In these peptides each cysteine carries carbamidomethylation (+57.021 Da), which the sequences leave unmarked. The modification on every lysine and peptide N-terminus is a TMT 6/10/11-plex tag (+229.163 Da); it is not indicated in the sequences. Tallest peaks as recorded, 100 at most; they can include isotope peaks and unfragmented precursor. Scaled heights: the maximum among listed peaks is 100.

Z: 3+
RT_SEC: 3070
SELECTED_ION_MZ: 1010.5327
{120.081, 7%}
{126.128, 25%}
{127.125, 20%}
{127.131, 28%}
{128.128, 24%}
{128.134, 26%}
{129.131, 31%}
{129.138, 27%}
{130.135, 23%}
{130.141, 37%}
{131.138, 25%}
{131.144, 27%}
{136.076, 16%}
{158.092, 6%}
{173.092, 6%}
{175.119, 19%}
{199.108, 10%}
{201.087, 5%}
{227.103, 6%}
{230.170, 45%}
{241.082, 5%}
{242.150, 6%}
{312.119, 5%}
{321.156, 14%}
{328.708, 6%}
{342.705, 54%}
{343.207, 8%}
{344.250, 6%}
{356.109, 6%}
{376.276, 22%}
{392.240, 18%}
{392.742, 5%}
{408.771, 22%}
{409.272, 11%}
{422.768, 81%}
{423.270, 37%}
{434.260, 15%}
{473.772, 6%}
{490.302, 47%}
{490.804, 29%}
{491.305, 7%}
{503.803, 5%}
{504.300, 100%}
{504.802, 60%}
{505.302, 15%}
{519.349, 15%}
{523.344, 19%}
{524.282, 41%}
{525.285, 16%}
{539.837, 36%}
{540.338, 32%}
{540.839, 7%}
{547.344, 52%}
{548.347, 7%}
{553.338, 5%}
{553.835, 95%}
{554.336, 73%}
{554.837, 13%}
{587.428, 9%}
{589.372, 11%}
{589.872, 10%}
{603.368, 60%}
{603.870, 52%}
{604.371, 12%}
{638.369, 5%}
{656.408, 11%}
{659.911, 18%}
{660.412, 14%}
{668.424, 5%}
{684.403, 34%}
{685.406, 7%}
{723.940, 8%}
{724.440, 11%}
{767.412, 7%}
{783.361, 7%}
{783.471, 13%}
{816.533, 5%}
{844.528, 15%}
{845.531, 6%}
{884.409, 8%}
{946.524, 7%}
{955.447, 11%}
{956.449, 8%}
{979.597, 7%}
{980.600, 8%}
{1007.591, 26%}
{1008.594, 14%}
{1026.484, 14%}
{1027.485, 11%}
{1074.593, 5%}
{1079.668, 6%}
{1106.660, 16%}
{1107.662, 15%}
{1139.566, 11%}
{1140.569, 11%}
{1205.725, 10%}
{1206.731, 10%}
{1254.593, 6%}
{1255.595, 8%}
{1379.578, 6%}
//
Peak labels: 175.12 (y1) | 524.28 (y4) | 783.36 (y7) | 884.41 (y8) | 955.45 (y9) | 1026.48 (y10) | 1139.57 (y11) | 1254.59 (y12) | 587.43 (b1) | 844.53 (b3) | 422.77 (b3^2) | 1007.59 (b4) | 504.30 (b4^2) | 1106.66 (b5) | 553.84 (b5^2) | 1205.73 (b6) | 603.37 (b6^2) | 659.91 (b7^2) | 723.94 (b8^2) | 158.09 (y1-NH3) | 321.16 (y2-NH3) | 816.53 (a3) | 979.60 (a4) | 173.09 (AT internal) | 201.09 (AE internal) | 242.15 (IQ internal) | 136.08 (immonium Y) | 230.17 (whole tag) | 126.13 (reporter) | 127.13 (reporter) | 127.13 (reporter) | 128.13 (reporter) | 128.13 (reporter) | 129.13 (reporter) | 129.14 (reporter) | 130.14 (reporter) | 130.14 (reporter) | 131.14 (reporter) | 131.14 (reporter) | 423.27 (b3^2 M+1) | 504.80 (b4^2 M+1) | 505.30 (b4^2 M+2) | 525.29 (y4 M+1) | 554.34 (b5^2 M+1) | 554.84 (b5^2 M+2) | 603.87 (b6^2 M+1) | 604.37 (b6^2 M+2) | 660.41 (b7^2 M+1) | 724.44 (b8^2 M+1) | 845.53 (b3 M+1) | 956.45 (y9 M+1) | 980.60 (a4 M+1) | 1008.59 (b4 M+1) | 1027.49 (y10 M+1) | 1107.66 (b5 M+1) | 1140.57 (y11 M+1) | 1206.73 (b6 M+1) | 1255.60 (y12 M+1)
Call: KQEYVVIQAEEDLAATSGDSVYR (near certain, 99%)
Mods: only the fixed ones
Elemental formula: C127[13C]8H215N31[15N]2O45
Monoisotopic mass: 3028.5759 Da
Measured neutral mass: 3028.576 Da

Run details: Sample source (organism): Rattus norvegicus. Recorded for this sample: material: whole brain. The digesting enzyme was trypsin. Run on Orbitrap Fusion, fragmented with HCD.